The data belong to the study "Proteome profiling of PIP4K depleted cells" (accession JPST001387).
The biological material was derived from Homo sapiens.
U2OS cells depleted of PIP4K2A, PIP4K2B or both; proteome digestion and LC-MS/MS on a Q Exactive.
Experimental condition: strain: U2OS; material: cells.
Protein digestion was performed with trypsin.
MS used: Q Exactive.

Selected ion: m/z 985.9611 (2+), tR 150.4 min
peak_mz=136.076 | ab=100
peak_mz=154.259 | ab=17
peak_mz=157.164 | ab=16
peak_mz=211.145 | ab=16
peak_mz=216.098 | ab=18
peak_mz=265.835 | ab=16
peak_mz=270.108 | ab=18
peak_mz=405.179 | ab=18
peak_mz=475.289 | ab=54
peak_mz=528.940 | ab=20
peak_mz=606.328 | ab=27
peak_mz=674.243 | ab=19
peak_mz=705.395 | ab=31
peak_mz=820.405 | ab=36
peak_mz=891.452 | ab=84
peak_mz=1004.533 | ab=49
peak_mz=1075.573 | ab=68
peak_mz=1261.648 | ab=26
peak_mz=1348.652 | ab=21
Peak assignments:
475.29  y4
606.33  y5 +M
705.40  y6 +V
820.41  y7 +D
891.45  y8 +A
1004.53  y9 +L
1075.57  y10 +A
1261.65  y11 +W
270.11  b3-H2O
216.10  SQ internal
136.08  imm(Y)
Rank 1: EGTYDGSWALADVMSQLK
Estimated confidence: strong
Mods: none
Calculated monoisotopic mass: 1969.9091 Da
Explained intensity: 78%
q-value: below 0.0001
Species: Homo sapiens
Measured neutral mass: 1969.908 Da
Residues the ladder does not order: E1-S7, S15-K18